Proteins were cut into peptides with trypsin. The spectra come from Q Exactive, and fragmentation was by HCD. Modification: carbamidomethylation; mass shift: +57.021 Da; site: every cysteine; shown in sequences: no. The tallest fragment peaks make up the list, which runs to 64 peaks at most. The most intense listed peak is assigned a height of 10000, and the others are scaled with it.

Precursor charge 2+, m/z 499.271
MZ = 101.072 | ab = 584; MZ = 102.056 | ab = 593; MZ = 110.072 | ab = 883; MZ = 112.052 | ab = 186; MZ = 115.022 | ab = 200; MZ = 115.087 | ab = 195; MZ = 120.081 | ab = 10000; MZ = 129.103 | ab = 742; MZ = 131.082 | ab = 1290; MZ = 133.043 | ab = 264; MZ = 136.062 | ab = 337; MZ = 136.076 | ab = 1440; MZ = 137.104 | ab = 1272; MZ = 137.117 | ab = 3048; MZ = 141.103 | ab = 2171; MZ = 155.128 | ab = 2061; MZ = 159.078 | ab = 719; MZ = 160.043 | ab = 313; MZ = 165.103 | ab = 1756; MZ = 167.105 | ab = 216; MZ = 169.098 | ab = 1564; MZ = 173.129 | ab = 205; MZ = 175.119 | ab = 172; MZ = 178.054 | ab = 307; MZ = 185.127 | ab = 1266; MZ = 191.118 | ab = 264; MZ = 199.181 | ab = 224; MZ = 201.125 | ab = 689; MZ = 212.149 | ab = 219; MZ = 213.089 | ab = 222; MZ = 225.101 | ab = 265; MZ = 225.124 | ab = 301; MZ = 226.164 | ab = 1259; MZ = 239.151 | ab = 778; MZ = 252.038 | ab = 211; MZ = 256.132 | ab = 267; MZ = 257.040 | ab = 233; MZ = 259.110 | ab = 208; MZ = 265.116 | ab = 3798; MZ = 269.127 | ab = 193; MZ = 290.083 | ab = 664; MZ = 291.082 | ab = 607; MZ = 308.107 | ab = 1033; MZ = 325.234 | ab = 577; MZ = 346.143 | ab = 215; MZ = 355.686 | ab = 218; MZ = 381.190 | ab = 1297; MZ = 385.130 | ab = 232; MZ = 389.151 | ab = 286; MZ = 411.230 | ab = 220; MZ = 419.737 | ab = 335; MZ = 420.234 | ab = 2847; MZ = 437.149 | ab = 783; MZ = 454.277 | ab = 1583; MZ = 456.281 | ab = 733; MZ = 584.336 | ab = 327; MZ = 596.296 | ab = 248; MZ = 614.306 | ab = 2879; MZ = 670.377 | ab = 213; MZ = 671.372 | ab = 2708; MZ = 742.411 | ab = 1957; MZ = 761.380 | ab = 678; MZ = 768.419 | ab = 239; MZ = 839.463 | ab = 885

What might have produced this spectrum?
SAPASQASLR(+10)
Match probability: 0.99
Competing matches: none found

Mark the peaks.
101.072: imm. Q | 131.082: a2+ | 159.078: b2+ | 185.127: y1+ | 256.132: b3+ | 411.230: y8-H2O++ | 420.234: y8++ | 456.281: y4+ | 584.336: y5+ | 671.372: y6+ | 742.411: y7+ | 839.463: y8+

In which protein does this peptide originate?
Nuclear mitotic apparatus protein 1 (NUMA1, Q14980, Homo sapiens), residues 1840 to 1849.

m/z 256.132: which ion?
m/z 256.132 is b3+: the first 3 residues (SAP), charge 1+.

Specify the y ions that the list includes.
y1, y4, y5, y6, y7 and y8.

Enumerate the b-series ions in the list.
b2 and b3.